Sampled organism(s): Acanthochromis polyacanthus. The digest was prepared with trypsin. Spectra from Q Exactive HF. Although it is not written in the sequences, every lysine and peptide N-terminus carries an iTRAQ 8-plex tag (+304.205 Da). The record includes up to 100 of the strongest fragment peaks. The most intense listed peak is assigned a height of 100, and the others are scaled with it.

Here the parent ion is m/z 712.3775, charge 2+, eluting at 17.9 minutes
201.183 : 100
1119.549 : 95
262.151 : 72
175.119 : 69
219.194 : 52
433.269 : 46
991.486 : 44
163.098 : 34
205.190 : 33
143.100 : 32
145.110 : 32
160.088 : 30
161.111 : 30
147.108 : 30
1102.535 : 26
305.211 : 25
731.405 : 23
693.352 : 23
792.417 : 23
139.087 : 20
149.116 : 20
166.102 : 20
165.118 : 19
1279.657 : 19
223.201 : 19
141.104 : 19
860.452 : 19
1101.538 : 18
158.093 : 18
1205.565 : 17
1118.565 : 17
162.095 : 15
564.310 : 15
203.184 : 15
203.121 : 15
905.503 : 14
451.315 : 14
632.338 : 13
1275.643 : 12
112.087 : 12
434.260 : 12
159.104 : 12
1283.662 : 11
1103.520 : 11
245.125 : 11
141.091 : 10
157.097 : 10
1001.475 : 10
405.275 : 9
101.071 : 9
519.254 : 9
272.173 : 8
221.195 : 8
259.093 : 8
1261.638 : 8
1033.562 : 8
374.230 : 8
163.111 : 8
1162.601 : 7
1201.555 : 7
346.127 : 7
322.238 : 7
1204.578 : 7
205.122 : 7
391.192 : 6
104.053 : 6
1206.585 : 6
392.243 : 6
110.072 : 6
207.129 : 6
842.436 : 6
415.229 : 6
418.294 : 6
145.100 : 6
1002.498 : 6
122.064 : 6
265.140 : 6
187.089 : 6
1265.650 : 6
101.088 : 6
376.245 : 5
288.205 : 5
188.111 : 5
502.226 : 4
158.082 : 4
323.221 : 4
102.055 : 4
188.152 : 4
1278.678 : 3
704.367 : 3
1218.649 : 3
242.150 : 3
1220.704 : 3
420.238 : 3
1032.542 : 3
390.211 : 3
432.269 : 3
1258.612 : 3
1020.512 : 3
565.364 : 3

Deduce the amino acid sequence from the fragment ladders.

The precursor ion (m/z 712.3775, charge 2+) has a neutral mass of 1422.740 Da.

Take water plus a proton (19.018) as the start and read the y series from the C-terminus:
y1 175.119: +156.101 = R
y2 262.151: +87.032 = S
y3 391.192: +129.041 = E
y4 519.254: +128.062 = Q
y5 632.338: +113.084 = L/I
y6 731.405: +99.067 = V
y7 860.452: +129.047 = E
y8 991.486: +131.034 = M
What remains between the final y ion and the whole peptide (MH+)? 432.26 = Q with the terminal +304.21

b fragments, read from the N-terminus, starting with one proton (1.007):
b1 433.269: +432.262 = Q with the terminal +304.21
b2 564.310: +131.041 = M
b3 693.352: +129.042 = E
b4 792.417: +99.065 = V
b5 905.503: +113.086 = L/I
b6 1033.562: +128.059 = Q
b7 1162.601: +129.039 = E
How far from the last b ion to MH+ minus water? 243.14 = a mass that would fit R + S

The matching sequence is QMEVLQESR, which has a calculated mass of 1422.744 Da. Note that the steps do not separate L from I.

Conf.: 99%
What each peak is:
| m/z | ion |
|---|---|
| 262.151 | y2 |
| 175.119 | y1 |
| 433.269 | b1 |
| 991.486 | y8 |
| 305.211 | tag ion |
| 731.405 | y6 |
| 693.352 | b3 |
| 792.417 | b4 |
| 860.452 | y7 |
| 158.093 | y1-NH3 |
| 564.310 | b2 |
| 905.503 | b5 |
| 632.338 | y5 |
| 112.087 | Imm-R-NH3 |
| 245.125 | y2-NH3 |
| 405.275 | a1 |
| 101.071 | Imm-Q |
| 519.254 | y4 |
| 1033.562 | b6 |
| 1162.601 | b7 |
| 391.192 | y3 |
| 104.053 | Imm-M |
| 842.436 | y7-H2O |
| 502.226 | y4-NH3 |
| 102.055 | Imm-E |